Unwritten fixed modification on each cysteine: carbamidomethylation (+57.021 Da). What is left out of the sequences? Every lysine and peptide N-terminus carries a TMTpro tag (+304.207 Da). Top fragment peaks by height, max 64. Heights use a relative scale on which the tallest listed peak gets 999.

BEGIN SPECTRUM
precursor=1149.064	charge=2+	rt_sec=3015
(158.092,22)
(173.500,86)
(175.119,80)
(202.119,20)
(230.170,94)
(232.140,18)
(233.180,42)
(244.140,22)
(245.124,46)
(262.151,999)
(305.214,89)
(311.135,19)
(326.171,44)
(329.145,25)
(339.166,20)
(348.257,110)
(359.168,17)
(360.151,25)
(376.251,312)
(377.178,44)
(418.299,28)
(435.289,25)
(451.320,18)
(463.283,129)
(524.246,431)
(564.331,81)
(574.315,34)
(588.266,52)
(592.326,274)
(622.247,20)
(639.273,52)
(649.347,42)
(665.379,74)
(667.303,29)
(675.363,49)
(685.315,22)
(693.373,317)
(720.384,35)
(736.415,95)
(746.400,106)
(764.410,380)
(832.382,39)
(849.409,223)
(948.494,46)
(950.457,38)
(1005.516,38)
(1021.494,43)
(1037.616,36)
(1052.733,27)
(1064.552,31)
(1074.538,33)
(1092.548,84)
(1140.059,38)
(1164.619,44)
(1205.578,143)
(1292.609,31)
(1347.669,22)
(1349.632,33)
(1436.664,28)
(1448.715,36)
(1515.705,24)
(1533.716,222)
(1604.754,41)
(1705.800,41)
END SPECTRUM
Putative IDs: {"ASETAPSGSPSATPLDFDSR": 0.99}
Modified residues: only the fixed ones | Elemental formula: C91[13C]7H154N24[15N]2O37 | Theoretical neutral mass: 2296.1144 Da | Share of listed intensity explained: 90% | Cleavages seen: 17 of 19 | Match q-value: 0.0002 | Observed mass: 2296.113 Da
Fragment ions: 175.119 (y1+), 262.151 (y2+), 377.178 (y3+), 524.246 (y4+), 639.273 (y5+), 849.409 (y7+), 950.457 (y8+), 1021.494 (y9+), 1205.578 (y11+), 1292.609 (y12+), 1349.632 (y13+), 1436.664 (y14+), 1533.716 (y15+), 1604.754 (y16+), 1705.800 (y17+), 376.251 (b1+), 463.283 (b2+), 592.326 (b3+), 693.373 (b4+), 764.410 (b5+), 948.494 (b7+), 1005.516 (b8+), 1092.548 (b9+), 1347.669 (b12+), 1448.715 (b13+), 158.092 (y1-NH3+), 244.140 (y2-H2O+), 245.124 (y2-NH3+), 359.168 (y3-H2O+), 360.151 (y3-NH3+), 622.247 (y5-NH3+), 832.382 (y7-NH3+), 1515.705 (y15-H2O+), 574.315 (b3-H2O+), 675.363 (b4-H2O+), 746.400 (b5-H2O+), 1074.538 (b9-H2O+), 348.257 (a1+), 435.289 (a2+), 564.331 (a3+), 665.379 (a4+), 736.415 (a5+), 1064.552 (a9+), 1140.059 (precursor-H2O++), 326.171 (int PLD), 329.145 (int PSGS), 588.266 (int PLDFD), 305.214 (tag ion)

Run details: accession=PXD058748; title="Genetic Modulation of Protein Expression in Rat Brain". Source organism: Rattus norvegicus. Enzyme used for proteolysis: trypsin. Spectra from Orbitrap Fusion, fragmentation method HCD.